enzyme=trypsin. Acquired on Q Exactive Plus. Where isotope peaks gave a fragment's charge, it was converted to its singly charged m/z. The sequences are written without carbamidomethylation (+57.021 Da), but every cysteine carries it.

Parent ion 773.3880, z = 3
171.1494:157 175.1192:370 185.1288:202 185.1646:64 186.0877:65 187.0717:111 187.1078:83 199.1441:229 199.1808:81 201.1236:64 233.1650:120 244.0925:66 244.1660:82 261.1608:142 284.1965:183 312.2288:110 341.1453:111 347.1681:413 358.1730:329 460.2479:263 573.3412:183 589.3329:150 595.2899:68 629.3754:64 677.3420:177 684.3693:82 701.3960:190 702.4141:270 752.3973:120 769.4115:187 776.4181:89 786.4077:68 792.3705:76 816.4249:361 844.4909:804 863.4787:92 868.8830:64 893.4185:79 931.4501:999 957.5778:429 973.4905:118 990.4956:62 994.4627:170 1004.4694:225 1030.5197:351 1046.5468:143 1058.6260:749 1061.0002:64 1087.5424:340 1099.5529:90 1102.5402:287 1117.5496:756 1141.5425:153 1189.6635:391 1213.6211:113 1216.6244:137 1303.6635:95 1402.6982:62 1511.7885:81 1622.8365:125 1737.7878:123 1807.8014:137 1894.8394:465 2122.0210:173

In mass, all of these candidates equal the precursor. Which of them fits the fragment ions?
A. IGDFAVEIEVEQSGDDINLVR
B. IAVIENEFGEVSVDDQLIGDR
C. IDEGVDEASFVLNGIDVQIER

B
How many b and y ions match? 1 for A, 16 for B and 1 for C.

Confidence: 0.99
Fragment ions:
m/z 175.1192: y1
m/z 185.1288: b2
m/z 187.0717: internal GE
m/z 187.1078: internal VS
m/z 244.0925: internal EN
m/z 284.1965: b3
m/z 347.1681: y3
m/z 460.2479: y4
m/z 573.3412: y5
m/z 684.3693: y6-NH3
m/z 701.3960: y6
m/z 769.4115: b7
m/z 816.4249: y7
m/z 931.4501: y8
m/z 973.4905: b9
m/z 1030.5197: y9
m/z 1099.5529: y10-H2O
m/z 1102.5402: b10
m/z 1117.5496: y10
m/z 1216.6244: y11
m/z 1402.6982: y13